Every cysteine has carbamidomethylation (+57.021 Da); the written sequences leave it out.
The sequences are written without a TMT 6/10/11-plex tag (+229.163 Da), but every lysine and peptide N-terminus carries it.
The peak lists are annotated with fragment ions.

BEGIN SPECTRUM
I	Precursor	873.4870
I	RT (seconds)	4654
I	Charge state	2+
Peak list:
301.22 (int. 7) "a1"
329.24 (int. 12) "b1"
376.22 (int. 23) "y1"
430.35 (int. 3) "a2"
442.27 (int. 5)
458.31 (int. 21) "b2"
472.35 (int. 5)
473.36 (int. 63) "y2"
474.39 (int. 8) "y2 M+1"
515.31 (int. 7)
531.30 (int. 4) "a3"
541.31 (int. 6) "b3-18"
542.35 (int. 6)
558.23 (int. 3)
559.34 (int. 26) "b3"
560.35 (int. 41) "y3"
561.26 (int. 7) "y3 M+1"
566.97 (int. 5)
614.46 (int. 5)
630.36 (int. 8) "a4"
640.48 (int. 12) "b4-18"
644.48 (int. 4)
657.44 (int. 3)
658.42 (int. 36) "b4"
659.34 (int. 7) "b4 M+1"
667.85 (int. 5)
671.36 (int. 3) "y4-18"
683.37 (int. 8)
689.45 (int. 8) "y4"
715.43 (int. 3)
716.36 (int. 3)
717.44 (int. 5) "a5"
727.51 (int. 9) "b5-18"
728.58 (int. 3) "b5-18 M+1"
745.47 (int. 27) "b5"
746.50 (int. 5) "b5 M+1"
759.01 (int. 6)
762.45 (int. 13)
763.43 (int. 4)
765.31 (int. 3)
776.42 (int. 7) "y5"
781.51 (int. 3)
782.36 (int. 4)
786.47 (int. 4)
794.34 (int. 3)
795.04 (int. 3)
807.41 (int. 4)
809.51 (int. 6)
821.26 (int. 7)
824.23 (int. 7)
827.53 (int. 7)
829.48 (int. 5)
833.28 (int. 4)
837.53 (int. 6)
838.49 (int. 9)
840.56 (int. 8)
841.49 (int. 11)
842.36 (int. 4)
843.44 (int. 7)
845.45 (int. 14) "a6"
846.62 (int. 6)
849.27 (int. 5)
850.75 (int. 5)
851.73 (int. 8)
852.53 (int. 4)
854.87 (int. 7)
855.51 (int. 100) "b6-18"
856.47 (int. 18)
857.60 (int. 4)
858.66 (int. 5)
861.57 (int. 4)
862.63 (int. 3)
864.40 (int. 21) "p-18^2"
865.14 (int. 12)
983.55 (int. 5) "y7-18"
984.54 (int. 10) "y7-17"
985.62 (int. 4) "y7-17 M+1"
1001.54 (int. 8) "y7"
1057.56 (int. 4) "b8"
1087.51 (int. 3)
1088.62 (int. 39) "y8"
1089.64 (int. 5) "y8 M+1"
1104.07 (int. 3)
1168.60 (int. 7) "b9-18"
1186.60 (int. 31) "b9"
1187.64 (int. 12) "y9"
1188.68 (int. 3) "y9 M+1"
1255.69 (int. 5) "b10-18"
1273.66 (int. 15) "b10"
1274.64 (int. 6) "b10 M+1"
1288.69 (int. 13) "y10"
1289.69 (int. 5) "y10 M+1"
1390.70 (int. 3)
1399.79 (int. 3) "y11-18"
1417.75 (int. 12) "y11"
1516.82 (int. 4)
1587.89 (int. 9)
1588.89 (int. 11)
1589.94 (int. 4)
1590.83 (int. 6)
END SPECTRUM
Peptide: VETVSQPSESPK (prob. 0.99)
PTMs: only the fixed ones | Error: -1.0 ppm | Backbone bonds with an ion: 10 of 11 | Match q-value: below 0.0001 | Organism: Homo sapiens | Order not shown by the fragments: Q6-P7

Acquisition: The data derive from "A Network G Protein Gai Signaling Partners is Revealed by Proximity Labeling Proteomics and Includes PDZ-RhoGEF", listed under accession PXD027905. In terms of species, the sample is from Homo sapiens. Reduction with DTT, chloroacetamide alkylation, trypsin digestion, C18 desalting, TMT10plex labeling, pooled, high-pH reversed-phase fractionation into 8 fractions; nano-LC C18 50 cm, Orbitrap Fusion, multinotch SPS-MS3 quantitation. Proteins were subjected to digestion with trypsin. Mass spectrometer Orbitrap Fusion, fragmentation CID. MS2 resolution: low (0.5 m/z tolerance).